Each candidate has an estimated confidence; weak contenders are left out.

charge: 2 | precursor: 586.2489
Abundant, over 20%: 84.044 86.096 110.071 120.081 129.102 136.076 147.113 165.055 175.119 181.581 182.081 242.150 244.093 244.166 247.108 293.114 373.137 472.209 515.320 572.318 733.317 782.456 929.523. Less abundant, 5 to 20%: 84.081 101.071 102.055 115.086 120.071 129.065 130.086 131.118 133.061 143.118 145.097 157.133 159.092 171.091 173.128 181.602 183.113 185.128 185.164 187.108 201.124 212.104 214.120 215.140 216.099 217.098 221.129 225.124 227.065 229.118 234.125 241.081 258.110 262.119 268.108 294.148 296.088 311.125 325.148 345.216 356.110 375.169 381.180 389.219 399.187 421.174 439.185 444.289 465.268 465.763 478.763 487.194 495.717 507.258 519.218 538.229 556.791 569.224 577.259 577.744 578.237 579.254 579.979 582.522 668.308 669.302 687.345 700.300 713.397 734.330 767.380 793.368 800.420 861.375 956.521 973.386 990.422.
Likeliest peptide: DQEVNFQEY
ID confidence: 0.99
Mods: none
Elemental formula: C51H70N12O20
Precursor mass error: +0.3 ppm
Intensity explained: 37%
Bonds covered: 6 of 8
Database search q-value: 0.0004
Source protein: Protein S100-A6 (S100A6, P06703)
Position in protein: 65-73
Order taken from the database: D1-Q2, N5-F6
Fragment assignments:
- 84.044: imm(E-H2O)
- 101.071: imm(Q)
- 102.055: imm(E)
- 120.081: imm(F)
- 136.076: imm(Y)
- 182.081: y1
- 216.099: a2
- 227.065: b2-NH3
- 244.093: b2
- 293.114: y2-H2O
- 311.125: y2
- 356.110: b3-NH3
- 373.137: b3
- 421.174: y3-H2O
- 439.185: y3
- 472.209: b4
- 569.224: b5-NH3
- 577.744: precursor-NH3++
- 700.300: y5
- 733.317: b6
- 861.375: b7
- 973.386: b8-NH3
- 990.422: b8

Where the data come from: This sample is of Homo sapiens origin. Conditions of this sample: material: sural nerve tissue, fresh frozen; extract: RIPA buffer then 8 M urea, Bullet Blender; dose: 10000 µg tissue. Peptides were produced with trypsin as the protease. Instrument: Orbitrap Eclipse, HCD.